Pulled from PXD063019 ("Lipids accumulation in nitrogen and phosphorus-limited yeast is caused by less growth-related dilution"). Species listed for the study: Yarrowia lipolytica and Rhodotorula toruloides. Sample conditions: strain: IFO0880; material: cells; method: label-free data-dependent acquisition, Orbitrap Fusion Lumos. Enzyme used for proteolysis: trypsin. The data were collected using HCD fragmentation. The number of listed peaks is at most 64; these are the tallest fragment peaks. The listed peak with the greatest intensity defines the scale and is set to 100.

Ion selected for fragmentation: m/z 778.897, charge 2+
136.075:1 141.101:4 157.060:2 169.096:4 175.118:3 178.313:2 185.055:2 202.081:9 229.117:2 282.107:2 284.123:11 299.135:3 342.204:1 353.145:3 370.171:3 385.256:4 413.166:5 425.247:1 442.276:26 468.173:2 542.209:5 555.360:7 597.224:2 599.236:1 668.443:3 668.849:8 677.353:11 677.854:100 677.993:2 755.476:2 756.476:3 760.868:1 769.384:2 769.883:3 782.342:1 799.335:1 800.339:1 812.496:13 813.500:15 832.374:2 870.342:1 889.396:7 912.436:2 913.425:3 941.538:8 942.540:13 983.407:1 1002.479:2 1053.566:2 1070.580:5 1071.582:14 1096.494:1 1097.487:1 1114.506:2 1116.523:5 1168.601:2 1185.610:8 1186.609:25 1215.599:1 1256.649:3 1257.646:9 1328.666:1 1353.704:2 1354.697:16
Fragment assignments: 175.12 -> y1, 229.12 -> b2, 342.20 -> b3, 769.88 -> prec-H2O^2, 832.37 -> y8, 889.40 -> y9, 1002.48 -> y10, 1116.52 -> y11, 1215.60 -> y12, 1328.67 -> y13
Peptide call: VELVNLGGGEGEEVR
Certainty: probable
Other contenders: none found
Formula: C65H109N19O25; Intensity explained: 7%; Protein: ABC transporter (FGENESH: predicted gene_10.311, A0A0K3CKX5); Position in protein: 498-512; Measured neutral mass: 1555.779 Da; Residues the ladder does not order: V1-E2, G8-V14